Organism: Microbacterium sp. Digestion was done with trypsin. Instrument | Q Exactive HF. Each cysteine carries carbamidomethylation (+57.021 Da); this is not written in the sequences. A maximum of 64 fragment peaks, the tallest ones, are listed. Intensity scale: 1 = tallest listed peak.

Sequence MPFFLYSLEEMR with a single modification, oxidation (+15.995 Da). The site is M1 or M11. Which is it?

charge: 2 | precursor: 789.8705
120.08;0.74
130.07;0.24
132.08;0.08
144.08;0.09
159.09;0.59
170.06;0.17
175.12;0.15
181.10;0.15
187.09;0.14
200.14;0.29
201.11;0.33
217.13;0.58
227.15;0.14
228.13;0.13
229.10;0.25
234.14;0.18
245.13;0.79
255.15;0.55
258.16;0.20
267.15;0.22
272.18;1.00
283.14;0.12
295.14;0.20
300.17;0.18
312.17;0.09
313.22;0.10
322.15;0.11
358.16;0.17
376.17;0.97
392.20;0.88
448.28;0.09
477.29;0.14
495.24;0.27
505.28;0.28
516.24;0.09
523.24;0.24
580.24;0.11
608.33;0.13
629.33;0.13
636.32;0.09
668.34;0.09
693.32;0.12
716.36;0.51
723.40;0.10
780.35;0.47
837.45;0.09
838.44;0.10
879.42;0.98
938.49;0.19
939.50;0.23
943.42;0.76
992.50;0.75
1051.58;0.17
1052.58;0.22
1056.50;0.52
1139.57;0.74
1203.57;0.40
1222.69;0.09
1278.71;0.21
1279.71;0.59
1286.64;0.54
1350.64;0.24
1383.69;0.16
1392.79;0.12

The ion evidence from b3 at 376.17, y7 at 943.42 and y8 at 1056.50 matches a modified M11 and not a modification on M1. The modification is assigned to M11: MPFFLYSLEEM[Oxidation]R.

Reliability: 99%
Assignments: 175.12 (y1), 322.15 (y2), 580.24 (y4), 693.32 (y5), 780.35 (y6), 943.42 (y7), 1056.50 (y8), 1203.57 (y9), 1350.64 (y10), 229.10 (b2), 376.17 (b3), 523.24 (b4), 636.32 (b5), 258.16 (y2-CH4SO), 516.24 (y4-CH4SO), 629.33 (y5-CH4SO), 716.36 (y6-CH4SO), 879.42 (y7-CH4SO), 992.50 (y8-CH4SO), 1139.57 (y9-CH4SO), 1286.64 (y10-CH4SO), 1383.69 (y11-CH4SO), 358.16 (b3-H2O), 201.11 (a2), 495.24 (a4), 608.33 (a5), 392.20 (int PFF), 505.28 (int PFFL), 668.34 (int PFFLY), 120.08 (imm F)
Likely also present: WLGGLLTNFQTISK, 2+, precursor 789.44. Ions: 234.14 (y2), 300.17 (b2), 448.28 (y4), 723.40 (y6), 837.45 (y7), 938.49 (y8), 1051.58 (y9), 1278.71 (y12)